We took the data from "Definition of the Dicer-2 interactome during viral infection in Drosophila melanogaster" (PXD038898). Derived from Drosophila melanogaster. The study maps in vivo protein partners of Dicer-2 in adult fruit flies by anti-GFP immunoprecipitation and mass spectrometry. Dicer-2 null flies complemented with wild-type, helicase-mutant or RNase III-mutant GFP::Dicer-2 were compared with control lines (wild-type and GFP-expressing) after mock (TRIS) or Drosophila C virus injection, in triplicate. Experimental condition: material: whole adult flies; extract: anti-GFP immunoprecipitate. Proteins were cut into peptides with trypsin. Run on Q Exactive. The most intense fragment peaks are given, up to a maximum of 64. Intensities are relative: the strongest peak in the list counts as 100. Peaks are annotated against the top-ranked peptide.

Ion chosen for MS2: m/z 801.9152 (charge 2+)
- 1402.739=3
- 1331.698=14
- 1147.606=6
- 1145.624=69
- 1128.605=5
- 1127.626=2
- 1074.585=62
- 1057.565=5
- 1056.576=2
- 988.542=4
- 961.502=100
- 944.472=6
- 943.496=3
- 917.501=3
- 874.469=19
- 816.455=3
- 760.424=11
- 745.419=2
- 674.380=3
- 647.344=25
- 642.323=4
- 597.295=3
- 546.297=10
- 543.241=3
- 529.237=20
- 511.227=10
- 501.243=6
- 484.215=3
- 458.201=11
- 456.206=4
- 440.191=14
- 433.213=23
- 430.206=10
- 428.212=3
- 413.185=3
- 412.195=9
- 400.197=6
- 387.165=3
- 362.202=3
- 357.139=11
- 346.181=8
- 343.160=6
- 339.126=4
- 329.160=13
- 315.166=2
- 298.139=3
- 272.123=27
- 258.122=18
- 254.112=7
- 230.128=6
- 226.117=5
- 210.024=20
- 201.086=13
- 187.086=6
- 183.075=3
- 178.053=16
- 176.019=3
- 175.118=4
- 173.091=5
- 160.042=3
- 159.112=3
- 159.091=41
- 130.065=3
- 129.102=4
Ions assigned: y1 = 175.118 | y3 = 346.181 | y4 = 433.213 | y5 = 546.297 | y6 = 647.344 | y7 = 760.424 | y8 = 874.469 | y9 = 961.502 | y10 = 1074.585 | y11 = 1145.624 | y12 = 1331.698 | y13 = 1402.739 | b2 = 201.086 | b3 = 272.123 | b4 = 458.201 | b5 = 529.237 | b6 = 642.323 | y9-H2O = 943.496 | y9-NH3 = 944.472 | y10-H2O = 1056.576 | y10-NH3 = 1057.565 | y11-NH3 = 1128.605 | b2-H2O = 183.075 | b3-H2O = 254.112 | b4-H2O = 440.191 | b5-H2O = 511.227 | a2 = 173.091 | a4 = 430.206 | a5 = 501.243 | internal AW-CO = 230.128 | internal AW = 258.122 | internal ISN = 315.166 | internal AAW = 329.160 | internal AAWA = 400.197 | imm W = 159.091
Candidate peptides: {"EAAWAISNLTISGNR": "secure"}
Mods: none
Share of listed intensity explained: 80%
Backbone bonds with an ion: 12 of 14
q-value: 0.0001
Residues the ladder does not order: E1-A2, G13-N14